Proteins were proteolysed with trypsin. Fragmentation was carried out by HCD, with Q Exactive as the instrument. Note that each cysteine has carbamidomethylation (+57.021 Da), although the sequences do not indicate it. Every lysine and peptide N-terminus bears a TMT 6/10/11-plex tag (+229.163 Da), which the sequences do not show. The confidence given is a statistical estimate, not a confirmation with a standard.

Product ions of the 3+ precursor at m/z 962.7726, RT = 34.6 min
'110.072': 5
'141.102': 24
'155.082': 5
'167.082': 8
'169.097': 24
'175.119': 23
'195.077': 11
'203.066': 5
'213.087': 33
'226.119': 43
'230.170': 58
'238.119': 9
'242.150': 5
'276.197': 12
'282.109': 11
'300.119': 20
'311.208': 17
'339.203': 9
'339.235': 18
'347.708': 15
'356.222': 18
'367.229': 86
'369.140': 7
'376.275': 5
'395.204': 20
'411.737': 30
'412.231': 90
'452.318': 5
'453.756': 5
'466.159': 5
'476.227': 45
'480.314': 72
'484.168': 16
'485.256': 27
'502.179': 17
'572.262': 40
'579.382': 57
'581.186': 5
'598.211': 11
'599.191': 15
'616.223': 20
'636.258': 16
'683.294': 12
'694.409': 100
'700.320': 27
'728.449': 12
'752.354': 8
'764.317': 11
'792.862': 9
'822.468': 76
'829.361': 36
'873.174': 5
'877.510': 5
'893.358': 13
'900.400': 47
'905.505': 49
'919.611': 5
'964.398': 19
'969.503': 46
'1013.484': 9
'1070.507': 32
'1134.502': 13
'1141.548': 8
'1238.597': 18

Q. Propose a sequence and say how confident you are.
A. HLVDQM(ox)PDSSDNPAGLAEQCPGM(ox)R
P(correct): 0.98

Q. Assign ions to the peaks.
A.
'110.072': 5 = immonium H
'141.102': 24 = int(PA-CO)
'155.082': 5 = int(PG)
'167.082': 8 = unknown
'169.097': 24 = int(PA)
'175.119': 23 = y1+
'195.077': 11 = unknown
'203.066': 5 = int(DS)
'213.087': 33 = int(PD)
'226.119': 43 = int(PAG)
'230.170': 58 = intact tag
'238.119': 9 = unknown
'242.150': 5 = int(AGL)
'276.197': 12 = unknown
'282.109': 11 = int(PDS-H2O)
'300.119': 20 = int(PDS)
'311.208': 17 = unknown
'339.203': 9 = int(PAGL)
'339.235': 18 = a1+
'347.708': 15 = b4++
'356.222': 18 = unknown
'367.229': 86 = b1+
'369.140': 7 = unknown
'376.275': 5 = unknown
'395.204': 20 = unknown
'411.737': 30 = b5++
'412.231': 90 = y4-CH4SO+
'452.318': 5 = a2+
'453.756': 5 = unknown
'466.159': 5 = unknown
'476.227': 45 = y4+
'480.314': 72 = b2+
'484.168': 16 = unknown
'485.256': 27 = b6++
'502.179': 17 = int(PDSSD)
'572.262': 40 = y5-CH4SO+
'579.382': 57 = b3+
'581.186': 5 = unknown
'598.211': 11 = unknown
'599.191': 15 = unknown
'616.223': 20 = int(PDSSDN)
'636.258': 16 = y5+
'683.294': 12 = unknown
'694.409': 100 = b4+
'700.320': 27 = y6-CH4SO+
'728.449': 12 = unknown
'752.354': 8 = unknown
'764.317': 11 = y6+
'792.862': 9 = b12++
'822.468': 76 = b5+
'829.361': 36 = y7-CH4SO+
'873.174': 5 = unknown
'877.510': 5 = unknown
'893.358': 13 = y7+
'900.400': 47 = y8-CH4SO+
'905.505': 49 = b6-CH4SO+
'919.611': 5 = unknown
'964.398': 19 = y8+
'969.503': 46 = b6+
'1013.484': 9 = y9-CH4SO+
'1070.507': 32 = y10-CH4SO+
'1134.502': 13 = y10+
'1141.548': 8 = y11-CH4SO+
'1238.597': 18 = y12-CH4SO+

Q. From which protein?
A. Cyclin-dependent kinase inhibitor 1B (Cdkn1b, P46414), residues 129 to 152.